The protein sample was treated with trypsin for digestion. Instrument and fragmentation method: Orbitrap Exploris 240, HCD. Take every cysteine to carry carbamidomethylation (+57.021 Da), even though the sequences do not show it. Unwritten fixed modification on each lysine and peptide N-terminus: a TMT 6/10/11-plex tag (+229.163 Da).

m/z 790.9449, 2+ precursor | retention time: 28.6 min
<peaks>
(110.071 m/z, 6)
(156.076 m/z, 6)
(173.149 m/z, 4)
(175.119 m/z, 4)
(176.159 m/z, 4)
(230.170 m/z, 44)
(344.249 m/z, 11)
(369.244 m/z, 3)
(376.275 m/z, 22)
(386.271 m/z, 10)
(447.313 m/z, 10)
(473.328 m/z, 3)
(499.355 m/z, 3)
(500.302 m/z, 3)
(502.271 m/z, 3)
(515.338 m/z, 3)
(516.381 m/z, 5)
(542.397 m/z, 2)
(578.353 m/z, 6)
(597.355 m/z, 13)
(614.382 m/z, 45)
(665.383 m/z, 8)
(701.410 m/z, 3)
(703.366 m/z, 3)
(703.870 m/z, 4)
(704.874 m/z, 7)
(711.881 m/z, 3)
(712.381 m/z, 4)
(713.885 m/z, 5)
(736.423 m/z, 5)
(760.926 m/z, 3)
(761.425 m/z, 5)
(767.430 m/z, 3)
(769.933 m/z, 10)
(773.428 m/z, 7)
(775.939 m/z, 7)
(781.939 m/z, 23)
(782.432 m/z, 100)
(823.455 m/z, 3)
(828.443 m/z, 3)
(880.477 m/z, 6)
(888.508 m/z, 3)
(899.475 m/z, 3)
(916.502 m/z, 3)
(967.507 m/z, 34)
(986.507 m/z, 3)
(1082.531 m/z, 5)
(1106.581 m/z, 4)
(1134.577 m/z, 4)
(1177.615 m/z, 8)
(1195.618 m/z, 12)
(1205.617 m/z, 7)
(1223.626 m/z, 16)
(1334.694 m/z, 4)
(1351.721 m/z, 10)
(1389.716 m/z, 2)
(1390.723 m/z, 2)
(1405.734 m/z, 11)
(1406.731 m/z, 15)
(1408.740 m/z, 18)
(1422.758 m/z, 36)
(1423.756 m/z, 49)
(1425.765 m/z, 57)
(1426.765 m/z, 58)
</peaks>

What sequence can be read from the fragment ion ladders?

With a charge of 2+, the precursor at m/z 790.9449 amounts to 1579.875 Da as a neutral molecule.

Take water plus a proton (19.018) as the start and read the y series from the C-terminus:
y1 376.275: +357.257 = K(+229.16)
y2 447.313: +71.038 = A
y3 578.353: +131.040 = M
y4 665.383: +87.030 = S
y5 736.423: +71.040 = A
y6 823.455: +87.032 = S
y7 880.477: +57.022 = G
y8 967.507: +87.030 = S
y9 1082.531: +115.024 = D
y10 1195.618: +113.087 = L/I
Delta mass, final y ion to intact peptide (MH+): 385.26 = R with the terminal +229.16

The b ions, taken from the N-terminus, build up from a proton (1.007):
b1 386.271: +385.264 = R with the terminal +229.16
b2 499.355: +113.084 = L/I
b3 614.382: +115.027 = D
b4 701.410: +87.028 = S
b? 916.502: +215.092 = a gap that fits N + T, or Q + S (order open)
b? 1134.577: +218.075 = a gap that fits A + M(+15.99), or M + S (order open)
b? 1205.617: +71.040 = A
Remainder from the last b ion to MH+ minus water: 357.25 = K(+229.16)

Match = RLDSGSASMAK, mass (calc.) = 1579.876 Da. The steps do not tell L from I, so the letters chosen there are not shown by the ladders.

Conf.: high, 99%
Assigned peaks:
m/z 782.43: parent-NH3++
m/z 614.38: b3+
m/z 230.17: tag ion
m/z 967.51: y8+
m/z 781.94: parent-H2O++
m/z 376.28: y1+
m/z 597.36: b3-NH3+
m/z 1195.62: y10+
m/z 386.27: b1+
m/z 447.31: y2+
m/z 665.38: y4+
m/z 1177.62: y10-H2O+
m/z 1205.62: b10+
m/z 880.48: y7+
m/z 578.35: y3+
m/z 1082.53: y9+
m/z 736.42: y5+
m/z 1106.58: a9+
m/z 1134.58: b9+
m/z 823.46: y6+
m/z 502.27: b8++
m/z 888.51: a7+
m/z 828.44: b6-NH3+
m/z 701.41: b4+
m/z 899.48: b7-NH3+
m/z 916.50: b7+
m/z 986.51: b8-NH3+
m/z 499.36: b2+